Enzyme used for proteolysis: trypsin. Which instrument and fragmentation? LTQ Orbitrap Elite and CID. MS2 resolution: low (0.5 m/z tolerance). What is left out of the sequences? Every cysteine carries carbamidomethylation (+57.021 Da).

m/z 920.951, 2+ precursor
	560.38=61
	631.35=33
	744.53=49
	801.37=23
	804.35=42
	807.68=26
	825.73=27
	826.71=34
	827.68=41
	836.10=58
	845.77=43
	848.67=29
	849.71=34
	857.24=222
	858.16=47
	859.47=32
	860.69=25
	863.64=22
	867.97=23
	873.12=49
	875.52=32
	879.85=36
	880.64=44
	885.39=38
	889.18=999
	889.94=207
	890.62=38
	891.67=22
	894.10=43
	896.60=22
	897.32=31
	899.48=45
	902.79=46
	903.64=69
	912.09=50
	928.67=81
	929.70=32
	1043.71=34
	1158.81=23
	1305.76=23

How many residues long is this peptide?
Number of residues: 17.

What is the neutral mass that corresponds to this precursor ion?
Subtract 1.00728 from the m/z and multiply the result by 2: 1839.887 Da.

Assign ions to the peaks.
  560.38 y5+
  631.35 y6+
  744.53 y7+
  836.10 y15++
  857.24 y8+
  858.16 y8+ iso1
  928.67 y9+
  929.70 y9+ iso1
  1043.71 y10+
  1158.81 y11+
  1305.76 y12+

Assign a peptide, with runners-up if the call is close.
AVAFM(+15.99)M(+15.99)DDALLAGERAK
ID confidence: very high

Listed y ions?
y5, y6, y7, y8, y9, y10, y11, y12 and y15.

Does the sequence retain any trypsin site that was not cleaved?
The chain stayed uncut after R15, which makes 1.

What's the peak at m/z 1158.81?
m/z 1158.81 is identified as y11+, representing the last 11 residues (DDALLAGERAK), charge 1+.